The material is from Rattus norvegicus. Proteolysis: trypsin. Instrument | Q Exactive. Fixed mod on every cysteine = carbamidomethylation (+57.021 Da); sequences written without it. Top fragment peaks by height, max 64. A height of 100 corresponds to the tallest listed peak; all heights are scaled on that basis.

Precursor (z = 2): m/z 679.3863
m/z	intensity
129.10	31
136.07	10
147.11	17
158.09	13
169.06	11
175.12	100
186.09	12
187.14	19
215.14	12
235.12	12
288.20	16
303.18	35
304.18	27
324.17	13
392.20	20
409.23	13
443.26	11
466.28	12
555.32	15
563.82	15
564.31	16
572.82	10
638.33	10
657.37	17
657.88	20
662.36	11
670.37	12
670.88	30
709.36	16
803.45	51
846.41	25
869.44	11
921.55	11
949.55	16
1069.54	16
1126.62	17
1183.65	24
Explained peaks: y1 +R = 175.12, y3 +PH = 409.23, y7 = 803.45, b2 +LT = 215.14, b5 +PSR = 555.32, b9 = 949.55, b11 +PH = 1183.65, y1-NH3 = 158.09, y3-NH3 = 392.20, y10-NH3 = 1126.62, y10-NH3^2 = 563.82, b9-H2O^2 = 466.28, a2 = 187.14, a9 = 921.55, precursor-H2O^2 = 670.37, precursor-NH3^2 = 670.88
Plausible peptides:
* LTPSRPSPLPHR [0.90]
Modified residues: none
Mass error: -3.4 ppm
Bonds covered: 4 of 11
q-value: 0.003
Order not shown by the fragments: L1-T2, P3-R5, P6-L9, P10-H11